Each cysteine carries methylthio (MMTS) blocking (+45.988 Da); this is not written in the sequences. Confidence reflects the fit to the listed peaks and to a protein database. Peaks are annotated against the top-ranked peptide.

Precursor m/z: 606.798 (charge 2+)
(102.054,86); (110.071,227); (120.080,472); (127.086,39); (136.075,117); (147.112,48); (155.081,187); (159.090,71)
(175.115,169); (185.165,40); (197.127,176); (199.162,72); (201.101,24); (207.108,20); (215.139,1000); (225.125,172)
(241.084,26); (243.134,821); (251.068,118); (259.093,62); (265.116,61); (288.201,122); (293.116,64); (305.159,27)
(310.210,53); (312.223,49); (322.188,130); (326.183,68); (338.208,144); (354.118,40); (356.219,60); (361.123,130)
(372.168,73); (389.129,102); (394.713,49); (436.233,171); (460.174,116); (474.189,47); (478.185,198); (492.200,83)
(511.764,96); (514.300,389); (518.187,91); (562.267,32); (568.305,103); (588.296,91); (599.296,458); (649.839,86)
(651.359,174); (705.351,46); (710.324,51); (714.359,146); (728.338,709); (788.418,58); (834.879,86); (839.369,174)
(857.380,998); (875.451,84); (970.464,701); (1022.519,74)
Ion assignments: 215.139 a2, 857.380 y6, 243.134 b2, 728.338 y5, 970.464 y7, 120.080 Imm-F, 599.296 y4, 839.369 y6-18, 225.125 b2-18, 436.233 y3, 338.208 b3-18, 322.188 y2, 136.075 Imm-Y, 102.054 a1, 293.116 internal EY, 259.093 internal EE, 356.219 b3, 710.324 y5-18, 305.159 y2-17, 241.084 internal EE-18
Putative IDs:
- ELLEEYNFR [99%]
Formula: C55H81N13O18; Calculated mass: 1211.5823 Da; Intensity explained: 62%; Backbone bonds with an ion: 6 of 8; Protein's organism: Heligmosomoides polygyrus; Termini: one end was not made by the enzyme; Residues whose order the peaks leave open: E1-L2, F8-R9

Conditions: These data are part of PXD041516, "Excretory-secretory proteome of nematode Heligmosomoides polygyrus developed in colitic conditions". Taxon: Heligmosomoides polygyrus bakeri. Sample details: material: excretory-secretory products; time: L4 stage (6 days post infection). The peptides come from proteins digested with trypsin. Instrument used: LTQ Orbitrap Elite.